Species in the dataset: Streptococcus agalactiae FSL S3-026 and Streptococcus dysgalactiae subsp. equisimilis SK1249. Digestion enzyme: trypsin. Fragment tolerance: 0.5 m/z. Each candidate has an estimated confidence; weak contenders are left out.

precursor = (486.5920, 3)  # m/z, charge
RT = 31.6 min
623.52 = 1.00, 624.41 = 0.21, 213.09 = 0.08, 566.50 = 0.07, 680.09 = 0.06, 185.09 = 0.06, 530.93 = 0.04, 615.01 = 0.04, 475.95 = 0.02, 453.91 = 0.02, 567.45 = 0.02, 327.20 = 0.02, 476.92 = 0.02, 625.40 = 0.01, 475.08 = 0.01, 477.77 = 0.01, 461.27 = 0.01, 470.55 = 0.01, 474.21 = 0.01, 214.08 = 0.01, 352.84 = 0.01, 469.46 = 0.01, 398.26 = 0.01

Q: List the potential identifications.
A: VLNADKINEGQEK
Confidence: 0.99

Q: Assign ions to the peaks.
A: 185.09 a2; 213.09 b2; 530.93 y9++; 566.50 y10++; 623.52 y11++; 680.09 y12++

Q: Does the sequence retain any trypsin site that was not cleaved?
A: The count is 1, after K6.

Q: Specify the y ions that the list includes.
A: y9, y10, y11 and y12.

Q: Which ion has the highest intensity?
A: m/z: 623.52 | Ion: y11++ | Description: the last 11 residues (NADKINEGQEK), charge 2+

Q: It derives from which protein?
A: Oligopeptide ABC transporter, periplasmic oligopeptide-binding protein OppA (TC 3.A.1.5.1) (oppA, A0AB38VKJ5, Streptococcus agalactiae), residues 144 to 156 (not unique: other genes encoding it, 3).